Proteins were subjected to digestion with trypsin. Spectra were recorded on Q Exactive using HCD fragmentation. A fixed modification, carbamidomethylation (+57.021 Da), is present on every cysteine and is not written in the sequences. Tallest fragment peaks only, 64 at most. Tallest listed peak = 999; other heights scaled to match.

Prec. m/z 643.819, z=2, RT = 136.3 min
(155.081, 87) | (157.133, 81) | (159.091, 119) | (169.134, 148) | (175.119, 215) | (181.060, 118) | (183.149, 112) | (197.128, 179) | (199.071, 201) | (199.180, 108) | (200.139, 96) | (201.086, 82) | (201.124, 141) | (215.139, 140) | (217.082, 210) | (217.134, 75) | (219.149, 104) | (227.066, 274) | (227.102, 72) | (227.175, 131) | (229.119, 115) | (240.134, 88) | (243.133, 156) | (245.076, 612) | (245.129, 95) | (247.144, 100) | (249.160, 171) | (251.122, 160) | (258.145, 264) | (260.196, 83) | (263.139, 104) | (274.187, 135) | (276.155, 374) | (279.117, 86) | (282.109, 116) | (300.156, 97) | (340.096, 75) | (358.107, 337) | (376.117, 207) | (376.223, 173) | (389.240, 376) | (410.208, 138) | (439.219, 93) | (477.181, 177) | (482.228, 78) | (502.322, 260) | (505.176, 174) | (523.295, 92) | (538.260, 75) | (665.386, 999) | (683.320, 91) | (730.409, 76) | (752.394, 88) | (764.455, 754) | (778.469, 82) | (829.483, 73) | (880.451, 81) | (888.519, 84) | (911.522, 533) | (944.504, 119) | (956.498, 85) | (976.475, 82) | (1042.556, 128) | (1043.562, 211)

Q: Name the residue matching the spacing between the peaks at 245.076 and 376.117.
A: The peaks are 131.041 apart, matching methionine (M) with residue mass 131.040.

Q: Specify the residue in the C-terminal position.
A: It is lysine (K).

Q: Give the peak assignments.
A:
y2	276.16
y3	389.24
y4	502.32
y5	665.39
y6	764.46
y7	911.52
y8	1042.56
b2	245.08
b3	376.12
y2-H2O	258.15
b2-H2O	227.07
b3-H2O	358.11
b4-H2O	505.18
a2	217.08
LL-CO internal	199.18
LE-CO internal	215.14
FV-CO internal	219.15
LL internal	227.18
LE internal	243.13
FV internal	247.14
MF-CO internal	251.12
VY internal	263.14
MF internal	279.12
VYL internal	376.22
FVY internal	410.21

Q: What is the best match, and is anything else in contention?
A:
#1 EDMFVYLLEK (very strong, 99%)

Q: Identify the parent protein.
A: Lysine--tRNA ligase (lysS, O67258), residues 381 to 390.

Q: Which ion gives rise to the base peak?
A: The ion observed at m/z 665.386 is y5. It represents the last 5 residues (YLLEK), charge 1+.

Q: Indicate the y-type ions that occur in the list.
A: y2, y3, y4, y5, y6, y7 and y8.